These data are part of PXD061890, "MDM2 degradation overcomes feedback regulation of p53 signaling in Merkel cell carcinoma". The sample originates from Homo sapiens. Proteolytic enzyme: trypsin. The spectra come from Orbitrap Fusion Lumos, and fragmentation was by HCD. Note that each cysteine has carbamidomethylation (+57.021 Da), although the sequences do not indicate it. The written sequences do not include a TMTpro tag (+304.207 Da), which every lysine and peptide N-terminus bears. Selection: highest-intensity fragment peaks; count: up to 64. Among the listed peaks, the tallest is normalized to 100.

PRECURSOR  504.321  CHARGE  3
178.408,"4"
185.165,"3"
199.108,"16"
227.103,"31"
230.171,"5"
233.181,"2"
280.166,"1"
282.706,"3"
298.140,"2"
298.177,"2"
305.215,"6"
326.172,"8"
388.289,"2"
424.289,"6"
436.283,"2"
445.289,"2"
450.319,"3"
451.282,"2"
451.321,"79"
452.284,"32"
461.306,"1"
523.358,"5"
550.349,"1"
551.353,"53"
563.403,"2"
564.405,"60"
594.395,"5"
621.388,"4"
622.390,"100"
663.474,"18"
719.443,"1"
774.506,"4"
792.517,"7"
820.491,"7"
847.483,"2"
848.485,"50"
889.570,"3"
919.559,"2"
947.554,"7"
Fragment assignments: PE-CO internal at 199.108 | PE internal at 227.103 | y2++ at 282.706 | APE internal at 298.140 | cleaved tag at 305.215 | PEV internal at 326.172 | a1+ at 424.289 | y5-H2O++ at 436.283 | y5++ at 445.289 | y1+ at 451.321 | b1+ at 452.284 | a2+ at 523.358 | b2+ at 551.353 | y2+ at 564.405 | a3+ at 594.395 | b3+ at 622.390 | y3+ at 663.474 | b4+ at 719.443 | y4-H2O+ at 774.506 | y4+ at 792.517 | a5+ at 820.491 | b5+ at 848.485 | y5+ at 889.570 | a6+ at 919.559 | b6+ at 947.554
Peptide matches:
1. FVAPEVLK [99%]
Modifications: only the fixed ones; Theoretical neutral mass: 1509.9416 Da; Bond coverage: 7 of 7; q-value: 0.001; Neutral mass: 1509.941 Da